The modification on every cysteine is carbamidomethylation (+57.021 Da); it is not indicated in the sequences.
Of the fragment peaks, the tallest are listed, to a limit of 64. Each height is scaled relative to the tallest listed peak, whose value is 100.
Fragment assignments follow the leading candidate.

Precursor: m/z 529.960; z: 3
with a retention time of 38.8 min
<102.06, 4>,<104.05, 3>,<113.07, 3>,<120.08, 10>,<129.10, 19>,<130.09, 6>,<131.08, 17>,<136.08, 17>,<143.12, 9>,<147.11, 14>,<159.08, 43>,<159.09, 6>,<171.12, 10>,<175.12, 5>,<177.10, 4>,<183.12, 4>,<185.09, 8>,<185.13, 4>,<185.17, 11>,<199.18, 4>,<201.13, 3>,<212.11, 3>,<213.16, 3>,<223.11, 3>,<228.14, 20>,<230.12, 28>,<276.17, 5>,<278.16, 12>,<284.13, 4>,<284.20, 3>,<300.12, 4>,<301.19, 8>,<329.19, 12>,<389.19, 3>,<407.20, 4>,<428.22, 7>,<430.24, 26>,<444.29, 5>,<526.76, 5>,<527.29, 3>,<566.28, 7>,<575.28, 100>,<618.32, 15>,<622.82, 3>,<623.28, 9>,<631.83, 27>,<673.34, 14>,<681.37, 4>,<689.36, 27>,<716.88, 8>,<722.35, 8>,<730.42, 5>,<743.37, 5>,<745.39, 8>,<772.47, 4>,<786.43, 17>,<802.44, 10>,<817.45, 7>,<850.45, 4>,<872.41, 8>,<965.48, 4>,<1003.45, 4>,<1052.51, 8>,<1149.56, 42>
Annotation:
* 147.11 = y1
* 430.24 = y4
* 618.32 = y6
* 689.36 = y7
* 802.44 = y8
* 673.34 = b6
* 786.43 = b7
* 129.10 = y1-H2O
* 130.09 = y1-NH3
* 102.06 = immonium E
* 104.05 = immonium M
Likeliest peptide: LKGNMEIIASTPGEK, highly likely, 90%
Chemical formula: C68H118N18O23S; Matched intensity: 22%; Cleavages seen: 6 of 14; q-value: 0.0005; Protein match: Mannose-6-phosphate isomerase (manA, A0A1D2LZA3); Position in protein: 304-318; Measured neutral mass: 1586.858 Da
Likely interfering peptide: TGAVIPSDKVTDEMK/3 at m/z 530.95, with b2 159.08, b3 230.12, y2 278.16, b4 329.19, y5 623.28, y6 722.35, y7 850.45, y8 965.48, y9 1052.51, y10 1149.56

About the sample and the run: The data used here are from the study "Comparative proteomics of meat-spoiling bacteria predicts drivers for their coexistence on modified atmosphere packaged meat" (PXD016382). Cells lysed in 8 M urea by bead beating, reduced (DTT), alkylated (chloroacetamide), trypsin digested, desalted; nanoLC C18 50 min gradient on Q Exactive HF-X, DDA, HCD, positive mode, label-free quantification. Sample details: material: bacterial cells; medium: meat simulation medium; time: exponential growth phase. Digestion protease: trypsin. The peptide ions were fragmented by HCD; the mass spectrometer was Q Exactive HF-X.